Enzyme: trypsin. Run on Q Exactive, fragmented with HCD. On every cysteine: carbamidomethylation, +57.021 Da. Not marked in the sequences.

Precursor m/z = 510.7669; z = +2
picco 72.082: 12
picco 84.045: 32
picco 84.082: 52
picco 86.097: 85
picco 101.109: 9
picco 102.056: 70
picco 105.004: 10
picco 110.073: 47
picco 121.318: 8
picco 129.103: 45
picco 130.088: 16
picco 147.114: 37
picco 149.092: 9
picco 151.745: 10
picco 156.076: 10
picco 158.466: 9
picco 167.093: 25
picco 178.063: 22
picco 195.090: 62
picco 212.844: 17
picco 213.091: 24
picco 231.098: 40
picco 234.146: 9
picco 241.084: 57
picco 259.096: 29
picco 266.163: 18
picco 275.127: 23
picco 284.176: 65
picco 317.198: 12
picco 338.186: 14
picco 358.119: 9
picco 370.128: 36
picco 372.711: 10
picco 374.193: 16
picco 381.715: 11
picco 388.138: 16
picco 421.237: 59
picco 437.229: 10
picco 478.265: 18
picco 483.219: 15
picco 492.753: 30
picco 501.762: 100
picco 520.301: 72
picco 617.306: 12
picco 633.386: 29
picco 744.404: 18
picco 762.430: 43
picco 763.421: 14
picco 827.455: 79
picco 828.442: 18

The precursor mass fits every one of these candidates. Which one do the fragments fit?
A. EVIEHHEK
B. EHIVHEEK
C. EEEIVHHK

Option C: EEEIVHHK.

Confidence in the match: firm, 99%
Fragment matches:
72.082,imm. V
84.045,imm. E-H2O
84.082,imm. K-NH3
86.097,imm. L/I
101.109,imm. K
102.056,a1+
110.073,imm. H
129.103,y1-H2O+
130.088,y1-NH3+
147.114,y1+
231.098,a2+
241.084,b2-H2O+
259.096,b2+
266.163,y2-H2O+
275.127,int(HH)
284.176,y2+
317.198,y5++
370.128,b3-H2O+
372.711,y6-H2O++
381.715,y6++
388.138,b3+
421.237,y3+
437.229,y7-H2O++
483.219,b4-H2O+
501.762,p-H2O++
520.301,y4+
633.386,y5+
744.404,y6-H2O+
762.430,y6+